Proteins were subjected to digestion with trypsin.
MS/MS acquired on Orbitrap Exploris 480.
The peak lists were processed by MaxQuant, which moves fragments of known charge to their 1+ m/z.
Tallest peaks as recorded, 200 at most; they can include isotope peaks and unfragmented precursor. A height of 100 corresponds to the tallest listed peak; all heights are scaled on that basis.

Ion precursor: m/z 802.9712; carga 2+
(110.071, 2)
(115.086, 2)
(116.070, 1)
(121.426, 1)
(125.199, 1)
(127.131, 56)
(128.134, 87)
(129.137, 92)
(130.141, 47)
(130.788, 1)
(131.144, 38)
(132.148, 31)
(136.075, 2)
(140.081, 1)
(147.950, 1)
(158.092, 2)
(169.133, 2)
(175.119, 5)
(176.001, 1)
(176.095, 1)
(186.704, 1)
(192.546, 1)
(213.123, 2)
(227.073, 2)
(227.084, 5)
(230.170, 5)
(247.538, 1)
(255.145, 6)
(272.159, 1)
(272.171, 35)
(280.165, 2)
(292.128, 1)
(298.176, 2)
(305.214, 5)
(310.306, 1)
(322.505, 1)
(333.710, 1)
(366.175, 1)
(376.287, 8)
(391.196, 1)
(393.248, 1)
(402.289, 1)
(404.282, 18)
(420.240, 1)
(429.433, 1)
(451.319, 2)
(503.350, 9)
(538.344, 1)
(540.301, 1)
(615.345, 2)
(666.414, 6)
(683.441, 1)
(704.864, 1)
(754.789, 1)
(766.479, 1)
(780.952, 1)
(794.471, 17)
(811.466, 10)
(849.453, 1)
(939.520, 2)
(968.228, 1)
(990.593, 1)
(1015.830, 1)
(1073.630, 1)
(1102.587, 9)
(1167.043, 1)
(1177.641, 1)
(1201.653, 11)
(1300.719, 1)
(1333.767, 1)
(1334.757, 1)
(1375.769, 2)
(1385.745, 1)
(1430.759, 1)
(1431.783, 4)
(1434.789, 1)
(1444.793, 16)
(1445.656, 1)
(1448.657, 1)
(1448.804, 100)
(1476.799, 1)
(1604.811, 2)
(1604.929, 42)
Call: [TMTpro]-VVYQPVTIEPR (prob. 99%)
Calculated monoisotopic mass: 1603.9258 Da | Explained intensity: 75% | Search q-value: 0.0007 | Stretches of unproven order: P5-V6, T7-E9
Fragment ions: 129.14 -> reporter ion, 128.13 -> reporter ion, 127.13 -> reporter ion, 130.14 -> reporter ion, 1604.93 -> prec, 131.14 -> reporter ion, 272.17 -> y2, 132.15 -> reporter ion, 404.28 -> b1, 794.47 -> b4, 1201.65 -> y10, 811.47 -> y7, 1102.59 -> y9, 503.35 -> b2, 376.29 -> a1, 255.15 -> y2-NH3, 666.41 -> b3, 305.21 -> tag ion, 175.12 -> y1, 280.17 -> int(PVT-H2O), 158.09 -> y1-NH3, 939.52 -> y8, 298.18 -> int(PVT), 136.08 -> immonium Y, 615.35 -> y5, 990.59 -> b6, 540.30 -> int(PVTIE), 391.20 -> int(VYQ), 292.13 -> int(YQ), 766.48 -> a4, 1073.63 -> b7-H2O, 1333.77 -> b9